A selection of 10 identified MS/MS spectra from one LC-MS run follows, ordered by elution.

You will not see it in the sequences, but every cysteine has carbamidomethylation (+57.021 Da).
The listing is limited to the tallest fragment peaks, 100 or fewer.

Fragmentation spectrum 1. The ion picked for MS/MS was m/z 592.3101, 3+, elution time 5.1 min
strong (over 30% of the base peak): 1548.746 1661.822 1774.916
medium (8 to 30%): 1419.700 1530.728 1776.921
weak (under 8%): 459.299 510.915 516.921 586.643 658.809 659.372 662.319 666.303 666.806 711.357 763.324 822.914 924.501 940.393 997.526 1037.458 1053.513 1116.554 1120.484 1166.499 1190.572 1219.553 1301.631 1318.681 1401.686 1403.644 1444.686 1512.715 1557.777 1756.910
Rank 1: LIETQHEHQAEQLAK - secure, 99%
Formula: C76H123N23O26; Calculated monoisotopic mass: 1773.9010 Da; Precursor error: +4.2 ppm; Bonds covered: 10 of 14; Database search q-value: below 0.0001; Observed mass: 1773.908 Da; Order taken from the database: T4-Q5, H8-Q9, A10-E11, A14-K15
Interpreted peaks:
1548.746: y13
1774.916: parent
1661.822: y14
1530.728: y13-H2O
1419.700: y12
1190.572: y10
1444.686: b12
659.372: y6
822.914: y14-NH3^2
1116.554: b9
516.921: y13^3
1053.513: y9
658.809: b11^2
1301.631: y11-NH3
586.643: parent-NH3^3
924.501: y8
459.299: y4
1557.777: b13
1401.686: y12-H2O

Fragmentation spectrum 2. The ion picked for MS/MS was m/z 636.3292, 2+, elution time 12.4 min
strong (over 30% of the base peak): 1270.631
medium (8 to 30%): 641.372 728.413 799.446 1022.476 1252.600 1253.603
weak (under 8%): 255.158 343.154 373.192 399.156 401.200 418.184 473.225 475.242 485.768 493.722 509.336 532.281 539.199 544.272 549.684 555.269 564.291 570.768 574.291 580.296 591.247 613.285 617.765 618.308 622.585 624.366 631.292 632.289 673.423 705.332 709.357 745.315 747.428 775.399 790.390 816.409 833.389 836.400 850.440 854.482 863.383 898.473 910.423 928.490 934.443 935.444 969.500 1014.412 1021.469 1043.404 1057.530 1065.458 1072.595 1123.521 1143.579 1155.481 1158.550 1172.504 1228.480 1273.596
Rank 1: LTEEASPGIQAR - probable, 90%
Formula: C53H90N16O20; Calculated monoisotopic mass: 1270.6517 Da; Precursor error: -6.2 ppm; Bonds covered: 5 of 11; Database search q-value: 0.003; Observed mass: 1270.644 Da; Order taken from the database: L1-T2, P7-R12
Interpreted peaks:
641.372: y6
799.446: y8
728.413: y7
544.272: b5
928.490: y9
1057.530: y10
473.225: b4
613.285: b6-H2O
631.292: b6
Likely interfering peptide: FTSTQSEQWR [z=2] - y5 705.332, y6 833.389, y7 934.443, y8 1021.469

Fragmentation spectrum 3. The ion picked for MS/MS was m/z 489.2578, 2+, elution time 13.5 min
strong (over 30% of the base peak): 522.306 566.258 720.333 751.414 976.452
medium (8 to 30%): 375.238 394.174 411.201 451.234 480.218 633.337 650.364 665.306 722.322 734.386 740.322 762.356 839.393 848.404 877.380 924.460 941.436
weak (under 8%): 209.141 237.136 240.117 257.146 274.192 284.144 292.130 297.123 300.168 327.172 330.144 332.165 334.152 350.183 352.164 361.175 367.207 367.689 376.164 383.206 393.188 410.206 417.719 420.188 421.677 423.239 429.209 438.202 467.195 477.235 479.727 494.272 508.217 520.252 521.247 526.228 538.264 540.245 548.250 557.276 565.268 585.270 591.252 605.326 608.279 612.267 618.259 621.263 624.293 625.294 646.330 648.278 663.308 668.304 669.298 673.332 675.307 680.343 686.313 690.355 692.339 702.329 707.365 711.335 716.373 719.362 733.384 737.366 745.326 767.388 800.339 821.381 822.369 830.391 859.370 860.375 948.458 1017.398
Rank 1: EPTQFTVR - secure, 98%
Formula: C43H68N12O14; Calculated monoisotopic mass: 976.4978 Da; Precursor error: +3.3 ppm; Bonds covered: 5 of 7; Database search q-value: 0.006; Observed mass: 976.501 Da; Order taken from the database: E1-P2, V7-R8
Interpreted peaks:
522.306: y4
751.414: y6
650.364: y5
734.386: y6-NH3
375.238: y3
633.337: y5-NH3
585.270: b5-H2O
367.207: y6-H2O^2
438.202: b4-H2O
686.313: b6-H2O
274.192: y2

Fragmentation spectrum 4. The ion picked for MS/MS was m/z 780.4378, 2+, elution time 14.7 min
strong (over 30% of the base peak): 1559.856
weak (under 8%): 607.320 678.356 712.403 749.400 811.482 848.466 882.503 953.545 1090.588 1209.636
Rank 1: AVEAVHAAVPGSAGPVK - probable, 90%
Formula: C69H114N20O21; Calculated monoisotopic mass: 1558.8467 Da; Precursor error: +9.2 ppm; Bonds covered: 5 of 16; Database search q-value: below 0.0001; Observed mass: 1558.861 Da; Order taken from the database: A1-V5, P10-K17
Interpreted peaks:
1559.856: parent
953.545: y11
712.403: y8
882.503: y10
848.466: b9
678.356: b7
1090.588: y12
607.320: b6
811.482: y9
749.400: b8

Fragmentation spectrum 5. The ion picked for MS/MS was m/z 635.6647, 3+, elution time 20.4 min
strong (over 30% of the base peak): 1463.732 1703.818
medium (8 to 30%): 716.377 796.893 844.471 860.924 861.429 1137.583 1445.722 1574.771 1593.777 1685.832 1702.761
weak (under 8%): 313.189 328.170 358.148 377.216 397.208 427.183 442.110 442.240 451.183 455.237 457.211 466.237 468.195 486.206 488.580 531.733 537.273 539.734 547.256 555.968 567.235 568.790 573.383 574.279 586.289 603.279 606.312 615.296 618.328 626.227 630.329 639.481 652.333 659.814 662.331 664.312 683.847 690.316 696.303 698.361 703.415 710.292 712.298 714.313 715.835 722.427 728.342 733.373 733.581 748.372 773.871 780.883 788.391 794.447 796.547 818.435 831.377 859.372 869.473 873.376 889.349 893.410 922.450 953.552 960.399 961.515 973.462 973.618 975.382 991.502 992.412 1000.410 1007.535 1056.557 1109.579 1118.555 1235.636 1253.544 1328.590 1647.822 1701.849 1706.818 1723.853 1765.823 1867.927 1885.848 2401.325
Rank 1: ALQEPMVEYKPSFHTK - secure, 99%
Formula: C87H133N21O25S; Calculated monoisotopic mass: 1903.9502 Da; Precursor error: +11.6 ppm; Bonds covered: 9 of 15; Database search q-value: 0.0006; Observed mass: 1903.972 Da; Order taken from the database: A1-L2, P11-K16
Interpreted peaks:
1463.732: y12
1703.818: y14-NH3
1445.722: y12-H2O
1574.771: y13-H2O
861.429: y14^2 13C
796.893: y13^2
716.377: y6
844.471: y7
860.924: y14^2
788.391: y13-NH3^2
748.372: internal PMVEYK
618.328: y10^2
313.189: b3
1007.535: y8
457.211: internal EPMV
698.361: y6-H2O
328.170: internal PMV
586.289: b10-H2O^2
1118.555: y9-H2O
683.847: y11^2
1235.636: y10
568.790: y9^2
486.206: internal QEPM

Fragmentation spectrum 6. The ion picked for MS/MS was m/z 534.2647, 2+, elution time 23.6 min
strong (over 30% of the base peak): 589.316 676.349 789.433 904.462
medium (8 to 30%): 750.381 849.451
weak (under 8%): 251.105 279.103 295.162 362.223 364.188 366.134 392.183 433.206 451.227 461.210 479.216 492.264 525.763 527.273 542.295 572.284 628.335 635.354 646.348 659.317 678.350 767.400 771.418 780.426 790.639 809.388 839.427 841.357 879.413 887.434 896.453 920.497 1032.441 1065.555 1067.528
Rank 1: YDLSPMSVR - secure, 99%
Formula: C46H74N12O15S; Calculated monoisotopic mass: 1066.5117 Da; Precursor error: +2.9 ppm; Bonds covered: 5 of 8; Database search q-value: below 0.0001; Observed mass: 1066.515 Da; Order taken from the database: M6-R9
Interpreted peaks:
589.316: y5
676.349: y6
789.433: y7
904.462: y8
251.105: a2
479.216: b4
279.103: b2
392.183: b3
572.284: y5-NH3
492.264: y4
1067.528: parent
461.210: b4-H2O
887.434: y8-NH3
771.418: y7-H2O
364.188: a3
659.317: y6-NH3
295.162: y5^2

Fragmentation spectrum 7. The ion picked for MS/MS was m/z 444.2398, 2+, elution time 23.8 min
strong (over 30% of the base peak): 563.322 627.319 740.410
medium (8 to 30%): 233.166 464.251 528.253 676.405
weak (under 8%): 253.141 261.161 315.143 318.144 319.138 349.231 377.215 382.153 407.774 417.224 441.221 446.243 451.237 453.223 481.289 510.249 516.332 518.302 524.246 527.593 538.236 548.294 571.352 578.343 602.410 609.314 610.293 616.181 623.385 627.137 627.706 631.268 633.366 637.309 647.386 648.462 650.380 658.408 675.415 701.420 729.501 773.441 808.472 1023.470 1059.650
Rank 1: FLVSM[Oxidation]FK - secure, 99%
Formula: C43H66N8O10S; Calculated monoisotopic mass: 886.4623 Da; Precursor error: +3.1 ppm; Bonds covered: 4 of 6; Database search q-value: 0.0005; From protein: D-threonine aldolase (AM587_10010820, W2G5I8); Observed mass: 886.465 Da; Order taken from the database: M5-K7
Interpreted peaks:
627.319: y5
563.322: y5-CH4SO
740.410: y6
528.253: y4
464.251: y4-CH4SO
676.405: y6-CH4SO
233.166: a2
441.221: y3
510.249: y4-H2O
610.293: y5-NH3
609.314: y5-H2O
261.161: b2

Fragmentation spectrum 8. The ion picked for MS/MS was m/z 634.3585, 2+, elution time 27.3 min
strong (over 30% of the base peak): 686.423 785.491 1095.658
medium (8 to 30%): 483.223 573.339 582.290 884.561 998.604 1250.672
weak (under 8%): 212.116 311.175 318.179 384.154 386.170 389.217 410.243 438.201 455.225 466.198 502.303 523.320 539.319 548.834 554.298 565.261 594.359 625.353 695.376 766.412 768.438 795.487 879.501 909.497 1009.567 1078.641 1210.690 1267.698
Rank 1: GDPNVVIALAGNK - secure, 99%
Formula: C55H94N16O18; Calculated monoisotopic mass: 1266.6932 Da; Precursor error: +7.3 ppm; Bonds covered: 10 of 12; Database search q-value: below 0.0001; Observed mass: 1266.702 Da; Order taken from the database: G11-K13
Interpreted peaks:
1095.658: y11
785.491: y8
686.423: y7
884.561: y9
573.339: y6
483.223: b5
582.290: b6
998.604: y10
502.303: y5
766.412: b8
695.376: b7
1078.641: y11-NH3
455.225: a5
311.175: internal PNV
389.217: y4
466.198: b5-NH3
410.243: internal PNVV
1210.690: y12
384.154: b4
565.261: b6-NH3
318.179: y3
554.298: a6
879.501: b9
625.353: parent-H2O^2

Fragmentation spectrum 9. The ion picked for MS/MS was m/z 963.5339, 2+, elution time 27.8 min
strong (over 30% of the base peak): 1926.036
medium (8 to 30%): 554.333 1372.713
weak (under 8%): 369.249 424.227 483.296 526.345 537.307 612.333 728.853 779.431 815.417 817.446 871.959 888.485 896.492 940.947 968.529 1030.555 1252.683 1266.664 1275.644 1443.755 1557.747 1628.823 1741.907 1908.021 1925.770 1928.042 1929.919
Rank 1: LAIANAPGSTAAAGGELSLNK - probable, 90%
Formula: C82H140N24O29; Calculated monoisotopic mass: 1925.0218 Da; Precursor error: +16.3 ppm; Bonds covered: 9 of 20; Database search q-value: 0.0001; Observed mass: 1925.053 Da; Order taken from the database: L1-A2, G8-T10, G14-K21
Interpreted peaks:
1926.036: parent
1372.713: y15
554.333: b6
1628.823: y18
1741.907: y19
537.307: b6-NH3
817.446: y8
369.249: b4
888.485: y9
1443.755: y16
483.296: b5
896.492: b10
1030.555: y11
1275.644: y14

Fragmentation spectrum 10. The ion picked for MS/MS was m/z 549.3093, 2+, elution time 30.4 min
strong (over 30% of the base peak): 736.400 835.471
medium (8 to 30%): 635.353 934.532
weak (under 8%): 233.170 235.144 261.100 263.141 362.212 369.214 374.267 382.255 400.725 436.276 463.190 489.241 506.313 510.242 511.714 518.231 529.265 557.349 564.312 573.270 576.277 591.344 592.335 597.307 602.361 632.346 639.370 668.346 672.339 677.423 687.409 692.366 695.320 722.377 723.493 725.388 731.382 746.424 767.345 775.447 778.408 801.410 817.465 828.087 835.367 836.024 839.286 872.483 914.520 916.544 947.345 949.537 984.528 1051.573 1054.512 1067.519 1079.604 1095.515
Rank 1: YVVTEALFR - secure, 99%
Formula: C52H80N12O14; Calculated monoisotopic mass: 1096.5917 Da; Precursor error: +11.2 ppm; Bonds covered: 5 of 8; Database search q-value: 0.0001; Observed mass: 1096.604 Da; Order taken from the database: A6-R9
Interpreted peaks:
835.471: y7
736.400: y6
635.353: y5
934.532: y8
506.313: y4
235.144: a2
362.212: b3
817.465: y7-H2O
263.141: b2

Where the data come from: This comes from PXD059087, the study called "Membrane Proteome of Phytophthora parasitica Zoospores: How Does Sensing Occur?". Biological source: Phytophthora nicotianae. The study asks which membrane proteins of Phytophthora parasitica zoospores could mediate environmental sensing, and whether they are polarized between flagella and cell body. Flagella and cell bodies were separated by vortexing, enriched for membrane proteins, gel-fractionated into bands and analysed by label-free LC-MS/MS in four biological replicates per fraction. Sample details: material: zoospore flagella membrane fraction; time: zoospore stage; medium: V8 liquid medium, then 2% water agar for 7 days, zoospores released in water; extract: membrane-enriched (Mem-PER), SDS-PAGE gel band in-gel tryptic digest. The peptides come from proteins digested with trypsin. The measurements were made on timsTOF Pro.